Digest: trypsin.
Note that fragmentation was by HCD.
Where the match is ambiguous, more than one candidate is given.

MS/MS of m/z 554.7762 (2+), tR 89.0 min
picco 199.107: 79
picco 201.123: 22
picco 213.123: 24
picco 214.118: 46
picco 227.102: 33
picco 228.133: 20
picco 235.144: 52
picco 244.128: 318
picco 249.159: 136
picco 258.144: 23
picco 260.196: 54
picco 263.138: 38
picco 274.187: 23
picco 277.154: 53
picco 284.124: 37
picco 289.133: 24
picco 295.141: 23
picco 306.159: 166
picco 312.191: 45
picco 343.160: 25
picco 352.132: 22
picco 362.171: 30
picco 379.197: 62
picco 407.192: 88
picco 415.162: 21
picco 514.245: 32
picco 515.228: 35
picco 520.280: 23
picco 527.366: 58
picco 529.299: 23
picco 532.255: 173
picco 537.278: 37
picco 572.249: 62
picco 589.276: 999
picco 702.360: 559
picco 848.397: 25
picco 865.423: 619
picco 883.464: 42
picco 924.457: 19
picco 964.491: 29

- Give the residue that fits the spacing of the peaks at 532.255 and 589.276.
  Subtraction gives 57.021, which matches the residue mass of glycine (G) (57.021).

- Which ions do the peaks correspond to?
  y2 306.159
y4 532.255
y5 589.276
y5(2+) 295.141
y6 702.360
y7 865.423
y8 964.491
b3 244.128
b4 407.192
b5 520.280
y2-NH3 289.133
y4-H2O 514.245
y4-NH3 515.228
y5-NH3 572.249
y7-NH3 848.397
a4 379.197
internal-PE-CO 199.107
internal-PE 227.102
internal-VY-CO 235.144
internal-YL-CO 249.159
internal-VY 263.138
internal-YL 277.154
internal-GPE 284.124
internal-GPEM 415.162

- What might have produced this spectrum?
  {"SGVYLGPEMR": "99%"}

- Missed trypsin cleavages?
  Missed cleavages: none.